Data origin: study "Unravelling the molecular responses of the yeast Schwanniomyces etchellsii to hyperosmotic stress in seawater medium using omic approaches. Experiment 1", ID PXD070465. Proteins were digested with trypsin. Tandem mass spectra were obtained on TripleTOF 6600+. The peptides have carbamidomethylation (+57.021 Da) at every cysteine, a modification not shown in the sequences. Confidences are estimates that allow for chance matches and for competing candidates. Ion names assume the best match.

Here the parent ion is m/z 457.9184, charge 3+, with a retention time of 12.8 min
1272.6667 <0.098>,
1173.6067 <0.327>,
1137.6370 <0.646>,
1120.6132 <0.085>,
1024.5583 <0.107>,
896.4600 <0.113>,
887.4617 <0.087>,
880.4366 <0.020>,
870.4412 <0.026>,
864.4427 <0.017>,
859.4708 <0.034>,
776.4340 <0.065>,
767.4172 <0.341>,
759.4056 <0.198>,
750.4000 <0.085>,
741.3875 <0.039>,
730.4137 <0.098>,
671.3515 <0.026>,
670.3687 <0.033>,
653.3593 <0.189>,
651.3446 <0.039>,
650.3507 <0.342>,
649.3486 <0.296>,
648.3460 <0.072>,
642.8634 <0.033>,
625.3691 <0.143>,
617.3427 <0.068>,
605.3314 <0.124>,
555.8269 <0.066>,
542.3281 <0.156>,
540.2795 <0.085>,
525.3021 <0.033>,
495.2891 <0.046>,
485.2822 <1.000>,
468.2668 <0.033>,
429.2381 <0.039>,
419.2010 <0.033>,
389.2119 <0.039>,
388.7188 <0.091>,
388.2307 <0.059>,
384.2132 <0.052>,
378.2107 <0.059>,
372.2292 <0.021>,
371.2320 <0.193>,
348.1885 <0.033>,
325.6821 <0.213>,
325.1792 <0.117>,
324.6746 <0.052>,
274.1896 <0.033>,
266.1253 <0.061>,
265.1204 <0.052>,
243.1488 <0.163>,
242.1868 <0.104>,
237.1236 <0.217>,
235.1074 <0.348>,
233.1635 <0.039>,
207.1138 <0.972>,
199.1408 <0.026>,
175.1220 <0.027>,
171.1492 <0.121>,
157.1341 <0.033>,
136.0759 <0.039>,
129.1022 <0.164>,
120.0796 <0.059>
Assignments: 175.1220 -> y1 | 274.1896 -> y2 | 388.2307 -> y3 | 485.2822 -> y4 | 243.1488 -> y4++ | 670.3687 -> y6 | 767.4172 -> y7 | 384.2132 -> y7++ | 896.4600 -> y8 | 1024.5583 -> y9 | 1137.6370 -> y10 | 642.8634 -> y11++ | 235.1074 -> b2 | 348.1885 -> b3 | 605.3314 -> b5 | 759.4056 -> b7 | 887.4617 -> b8 | 750.4000 -> y7-NH3 | 1120.6132 -> y10-NH3 | 741.3875 -> b7-H2O | 870.4412 -> b8-NH3 | 207.1138 -> a2 | 859.4708 -> a8 | 242.1868 -> int LK | 371.2320 -> int LKE | 120.0796 -> Imm-F
Ranking: {"SFLKEPGQPNVR": 0.99}
Mods: none | Chemical formula: C61H98N18O18 | Calculated mass: 1370.7306 Da | Error: +2.0 ppm | Share of listed intensity explained: 58% | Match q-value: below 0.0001 | Neutral mass: 1370.733 Da